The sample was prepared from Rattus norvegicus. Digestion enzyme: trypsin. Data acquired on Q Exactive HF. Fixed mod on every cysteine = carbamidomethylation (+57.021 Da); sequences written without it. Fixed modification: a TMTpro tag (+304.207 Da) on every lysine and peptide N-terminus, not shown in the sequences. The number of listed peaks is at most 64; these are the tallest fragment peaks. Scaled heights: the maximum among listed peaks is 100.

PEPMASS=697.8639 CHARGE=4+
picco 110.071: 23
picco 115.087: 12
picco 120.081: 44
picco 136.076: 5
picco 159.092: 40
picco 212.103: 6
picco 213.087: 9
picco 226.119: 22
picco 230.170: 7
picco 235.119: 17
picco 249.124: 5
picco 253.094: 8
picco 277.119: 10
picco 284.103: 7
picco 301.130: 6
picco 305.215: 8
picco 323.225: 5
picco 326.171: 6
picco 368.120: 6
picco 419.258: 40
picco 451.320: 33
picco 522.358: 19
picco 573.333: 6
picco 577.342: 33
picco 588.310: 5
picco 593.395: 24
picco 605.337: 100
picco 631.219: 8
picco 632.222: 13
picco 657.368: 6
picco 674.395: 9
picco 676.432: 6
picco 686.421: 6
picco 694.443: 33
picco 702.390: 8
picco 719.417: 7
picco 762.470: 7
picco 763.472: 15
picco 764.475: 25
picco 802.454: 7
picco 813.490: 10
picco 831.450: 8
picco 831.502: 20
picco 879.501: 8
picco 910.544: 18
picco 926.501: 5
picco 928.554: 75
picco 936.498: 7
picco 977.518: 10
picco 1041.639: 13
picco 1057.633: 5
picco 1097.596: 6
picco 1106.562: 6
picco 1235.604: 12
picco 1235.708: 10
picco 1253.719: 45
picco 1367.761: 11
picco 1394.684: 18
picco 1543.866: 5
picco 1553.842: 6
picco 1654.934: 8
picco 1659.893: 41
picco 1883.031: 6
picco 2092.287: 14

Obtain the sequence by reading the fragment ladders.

The precursor is at m/z 697.8639, its charge is 4+, and its neutral mass is 2787.426 Da.

Start at 19.018 (water plus a proton) and follow the y series from the C-terminus:
y1 451.320: +432.302 = K(+304.21)
y2 522.358: +71.038 = A
y3 593.395: +71.037 = A
y4 694.443: +101.048 = T
y5 831.502: +137.059 = H
y6 928.554: +97.052 = P
y7 1041.639: +113.085 = L/I
y9 1253.719: +212.080 = a gap that may be D + P (this step gives no order)
y10 1367.761: +114.042 = N
y11 1553.842: +186.081 = W
MH+ minus the last y ion: 1234.59 = a gap (residues unknown)

Start at 1.007 (a proton) and follow the b series from the N-terminus:
b1 419.258: +418.251 = N with the terminal +304.21
b2 605.337: +186.079 = W
b3 702.390: +97.053 = P
b5 977.518: +275.128 = a gap that may be F + Q (this step gives no order)
b6 1106.562: +129.044 = E
b7 1235.604: +129.042 = E

That gives NWP[275.128]EEWN[212.080]LPHTAAK; these steps do not settle the rest. I and L are not distinguished.

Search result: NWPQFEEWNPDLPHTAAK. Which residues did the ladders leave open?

275.128: QF, 275.127 by calculation
212.080: PD, 212.080 by calculation
The whole peptide comes to 2787.427 Da, against 2787.426 measured.

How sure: high
Marked peaks: 110.071 is imm H, 120.081 is imm F, 159.092 is imm W, 212.103 is int NP, 213.087 is int PD, 226.119 is int PQ, 235.119 is int PH, 249.124 is int FE-CO, 277.119 is int FE, 301.130 is int WN, 305.215 is whole tag, 326.171 is int PDL, 419.258 is b1, 451.320 is y1, 522.358 is y2, 577.342 is a2, 588.310 is b2-NH3, 593.395 is y3, 605.337 is b2, 674.395 is a3, 676.432 is y4-H2O, 694.443 is y4, 702.390 is b3, 813.490 is y5-H2O, 831.502 is y5, 910.544 is y6-H2O, 928.554 is y6, 977.518 is b5, 1041.639 is y7, 1106.562 is b6, 1235.604 is b7, 1235.708 is y9-H2O, 1253.719 is y9, 1367.761 is y10, 1553.842 is y11